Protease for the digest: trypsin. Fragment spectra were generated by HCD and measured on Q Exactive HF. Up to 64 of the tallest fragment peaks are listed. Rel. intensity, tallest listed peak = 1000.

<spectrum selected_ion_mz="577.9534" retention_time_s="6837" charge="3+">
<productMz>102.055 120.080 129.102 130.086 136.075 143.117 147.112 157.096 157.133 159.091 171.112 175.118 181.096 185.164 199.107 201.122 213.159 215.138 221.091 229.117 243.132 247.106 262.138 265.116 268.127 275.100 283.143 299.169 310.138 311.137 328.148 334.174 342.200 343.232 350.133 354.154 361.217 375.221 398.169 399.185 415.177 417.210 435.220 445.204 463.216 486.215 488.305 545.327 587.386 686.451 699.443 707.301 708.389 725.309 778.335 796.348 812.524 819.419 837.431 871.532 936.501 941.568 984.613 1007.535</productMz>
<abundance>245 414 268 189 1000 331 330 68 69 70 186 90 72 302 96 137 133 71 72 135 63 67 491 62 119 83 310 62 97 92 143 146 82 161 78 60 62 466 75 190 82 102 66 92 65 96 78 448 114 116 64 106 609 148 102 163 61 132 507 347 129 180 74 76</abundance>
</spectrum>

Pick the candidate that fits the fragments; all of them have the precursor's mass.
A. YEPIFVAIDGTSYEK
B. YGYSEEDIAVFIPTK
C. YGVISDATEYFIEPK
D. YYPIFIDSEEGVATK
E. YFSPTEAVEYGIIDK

E, which is YFSPTEAVEYGIIDK. b and y ions that find a matching peak: 1 for A, 2 for B, 2 for C, 1 for D and 13 for E.

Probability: 0.99
Annotation: [(147.11, "y(1) +K"), (262.14, "y(2) +D"), (375.22, "y(3) +I"), (488.31, "y(4) +I"), (545.33, "y(5) +G"), (708.39, "y(6) +Y"), (837.43, "y(7) +E"), (936.50, "y(8) +V"), (1007.54, "y(9) +A"), (311.14, "b(2) +YF"), (398.17, "b(3) +S"), (725.31, "b(6) +PTE"), (796.35, "b(7) +A"), (129.10, "y(1)-H2O"), (130.09, "y(1)-NH3"), (819.42, "y(7)-H2O"), (707.30, "b(6)-H2O"), (778.34, "b(7)-H2O"), (283.14, "a(2)"), (143.12, "AV-CO internal"), (171.11, "AV internal"), (181.10, "PT-H2O internal"), (199.11, "PT internal"), (201.12, "VE-CO internal"), (221.09, "YG internal"), (229.12, "VE internal"), (310.14, "PTE-H2O internal"), (328.15, "PTE internal"), (334.17, "YGI internal"), (342.20, "IID internal"), (350.13, "EYG internal"), (399.19, "PTEA internal"), (415.18, "SPTE internal"), (463.22, "AVEY internal"), (102.06, "immonium E"), (120.08, "immonium F"), (136.08, "immonium Y")]